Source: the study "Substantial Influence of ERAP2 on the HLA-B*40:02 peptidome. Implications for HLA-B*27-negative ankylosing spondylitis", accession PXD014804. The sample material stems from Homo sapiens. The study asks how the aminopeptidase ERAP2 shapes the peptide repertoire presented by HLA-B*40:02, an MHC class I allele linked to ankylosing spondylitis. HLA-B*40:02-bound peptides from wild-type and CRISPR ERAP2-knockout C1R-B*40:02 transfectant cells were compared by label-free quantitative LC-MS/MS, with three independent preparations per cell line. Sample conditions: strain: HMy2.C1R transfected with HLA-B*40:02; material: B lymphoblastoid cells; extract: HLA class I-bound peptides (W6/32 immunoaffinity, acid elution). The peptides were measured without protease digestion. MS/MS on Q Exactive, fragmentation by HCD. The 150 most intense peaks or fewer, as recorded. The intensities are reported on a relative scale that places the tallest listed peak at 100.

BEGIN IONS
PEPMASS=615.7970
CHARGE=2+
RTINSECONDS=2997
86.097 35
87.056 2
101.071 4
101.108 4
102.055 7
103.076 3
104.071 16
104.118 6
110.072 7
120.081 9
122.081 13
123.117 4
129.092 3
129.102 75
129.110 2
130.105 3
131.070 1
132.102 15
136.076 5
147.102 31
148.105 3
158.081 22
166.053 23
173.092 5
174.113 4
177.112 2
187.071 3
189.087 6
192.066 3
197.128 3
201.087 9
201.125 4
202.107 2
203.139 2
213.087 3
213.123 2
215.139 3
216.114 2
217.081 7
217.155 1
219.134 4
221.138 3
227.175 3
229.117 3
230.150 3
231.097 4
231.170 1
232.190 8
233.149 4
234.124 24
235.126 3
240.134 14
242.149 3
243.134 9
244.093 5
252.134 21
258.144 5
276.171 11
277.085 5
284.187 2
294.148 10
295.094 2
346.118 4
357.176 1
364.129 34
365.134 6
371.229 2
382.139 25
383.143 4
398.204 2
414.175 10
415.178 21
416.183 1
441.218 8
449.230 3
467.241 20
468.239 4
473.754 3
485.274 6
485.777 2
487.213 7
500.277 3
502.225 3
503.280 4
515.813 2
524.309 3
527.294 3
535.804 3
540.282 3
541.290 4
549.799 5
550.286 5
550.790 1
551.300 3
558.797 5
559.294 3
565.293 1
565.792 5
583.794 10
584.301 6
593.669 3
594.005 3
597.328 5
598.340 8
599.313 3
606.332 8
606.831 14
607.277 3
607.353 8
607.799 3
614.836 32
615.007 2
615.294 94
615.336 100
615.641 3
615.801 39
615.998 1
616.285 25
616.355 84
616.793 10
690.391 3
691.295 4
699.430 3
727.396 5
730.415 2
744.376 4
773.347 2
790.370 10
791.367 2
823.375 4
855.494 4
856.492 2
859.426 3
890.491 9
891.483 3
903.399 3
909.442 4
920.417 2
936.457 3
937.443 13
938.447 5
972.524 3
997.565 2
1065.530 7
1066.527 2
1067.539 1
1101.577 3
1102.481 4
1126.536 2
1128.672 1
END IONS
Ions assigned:
| m/z | ion |
|---|---|
| 166.05 | y(1) |
| 294.15 | y(2) |
| 441.22 | y(3) |
| 540.28 | y(4) |
| 744.38 | y(6) |
| 1102.48 | y(9) |
| 258.14 | b(2) |
| 487.21 | b(4) |
| 691.30 | b(6) |
| 790.37 | b(7) |
| 937.44 | b(8) |
| 1065.53 | b(9) |
| 240.13 | b(2)-H2O |
| 773.35 | b(7)-NH3 |
| 920.42 | b(8)-NH3 |
| 101.11 | a(1) |
| 230.15 | a(2) |
| 909.44 | a(8) |
| 583.79 | parent-CH4SO^2+ |
| 607.28 | parent-NH3^2+ |
| 87.06 | imm N |
| 102.06 | imm E |
| 120.08 | imm F |
| 584.30 | parent-CH4SO^2+ 13C |
| 791.37 | b(7) 13C |
| 938.45 | b(8) 13C |
| 1066.53 | b(9) 13C |
| 1067.54 | b(9) 13C2 |
Proposed peptide: KENDGFVFKM[+15.9949]
Match probability: 99%
Modifications: oxidation on M10
Molecular formula: C55H83N13O17S
Precursor error: +3.6 ppm
Matched intensity: 14%
Bond coverage: 7 of 9
Taxon: Homo sapiens
Observed mass: 1229.579 Da
Order not fixed by the main ion series: N3-D4, G5-F6
Likely interfering peptide: KEIENLKNEL (2+, m/z 615.34): y(1) 132.10, b(3) 371.23, y(4) 503.28, b(6) 727.40, b(7) 855.49, y(9) 1101.58